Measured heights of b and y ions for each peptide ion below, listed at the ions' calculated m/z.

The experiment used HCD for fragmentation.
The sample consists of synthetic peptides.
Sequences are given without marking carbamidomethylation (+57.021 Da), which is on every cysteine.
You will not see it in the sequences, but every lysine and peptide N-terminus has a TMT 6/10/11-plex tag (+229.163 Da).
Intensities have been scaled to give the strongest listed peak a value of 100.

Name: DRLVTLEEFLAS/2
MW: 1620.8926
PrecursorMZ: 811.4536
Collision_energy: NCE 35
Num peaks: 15
106.050 2 y1
177.087 5 y2
345.197 3 b1
464.295 4 b6^2
501.298 2 b2
528.816 23 b7^2
593.337 100 b8^2
666.872 79 b9^2
713.451 1 b4
723.414 36 b10^2
758.932 9 b11^2
927.582 2 b6
1056.625 6 b7
1185.668 19 b8
1332.736 9 b9

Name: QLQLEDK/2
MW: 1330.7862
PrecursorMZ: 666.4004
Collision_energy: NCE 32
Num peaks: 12
358.229 67 b1
376.276 100 y1
471.313 34 b2
491.303 23 y2
599.371 38 b3
620.345 25 y3
712.456 19 b4
733.429 32 y4
841.498 20 b5
861.488 28 y5
956.525 56 b6
974.572 56 y6

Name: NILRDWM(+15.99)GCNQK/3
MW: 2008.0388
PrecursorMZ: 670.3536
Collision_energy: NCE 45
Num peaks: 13
344.213 94 b1
363.745 21 b4^2
376.276 88 y1
421.258 61 b5^2
457.297 100 b2
504.334 24 y2
570.381 58 b3
618.377 33 y3
726.482 9 b4
778.408 6 y4
833.424 6 y11^2
835.429 24 y5
841.509 24 b5

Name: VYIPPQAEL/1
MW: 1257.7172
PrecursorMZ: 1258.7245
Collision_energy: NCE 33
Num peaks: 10
329.239 23 b1
492.302 90 b2
557.293 11 y5
605.386 88 b3
654.346 100 y6
702.439 3 b4
767.430 2 y7
927.550 2 b6
998.587 1 b7
1127.630 2 b8

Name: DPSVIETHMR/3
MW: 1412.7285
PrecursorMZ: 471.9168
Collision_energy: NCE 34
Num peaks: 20
175.119 15 y1
222.113 10 y3^2
272.637 12 y4^2
306.159 15 y2
337.158 4 y5^2
345.197 29 b1
393.700 11 y6^2
442.250 8 b2
443.218 22 y3
529.282 88 b3
535.277 2 y9^2
544.266 55 y4
628.350 100 b4
673.309 77 y5
741.434 12 b5
786.393 34 y6
870.477 5 b6
885.461 3 y7
971.525 1 b7
972.493 1 y8

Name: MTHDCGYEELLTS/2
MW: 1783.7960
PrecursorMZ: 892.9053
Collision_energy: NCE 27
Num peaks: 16
207.098 2 y2
466.202 3 b6^2
547.733 6 b7^2
599.317 2 b3
612.255 18 b8^2
676.776 100 b9^2
714.344 3 b4
733.318 72 b10^2
789.860 16 b11^2
840.384 7 b12^2
874.375 1 b5
931.396 1 b6
1094.460 3 b7
1223.502 2 b8
1352.545 3 b9
1465.629 2 b10

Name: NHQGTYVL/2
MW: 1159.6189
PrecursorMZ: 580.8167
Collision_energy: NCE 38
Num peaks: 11
132.102 2 y1
231.170 12 y2
333.680 74 b4^2
344.213 14 b1
384.204 100 b5^2
465.735 23 b6^2
481.272 49 b2
609.331 12 b3
666.352 9 b4
767.400 14 b5
930.463 7 b6

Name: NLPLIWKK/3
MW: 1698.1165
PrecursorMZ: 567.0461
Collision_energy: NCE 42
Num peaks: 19
344.213 100 b1
367.270 4 y2^2
376.276 32 y1
457.297 51 b2
460.310 12 y3^2
516.852 11 y4^2
554.350 5 b3
573.394 4 y5^2
621.921 37 y6^2
662.431 3 b7^2
667.434 15 b4
678.463 6 y7^2
733.534 7 y2
780.518 9 b5
919.613 10 y3
966.597 2 b6
1032.697 3 y4
1145.781 1 y5
1242.834 4 y6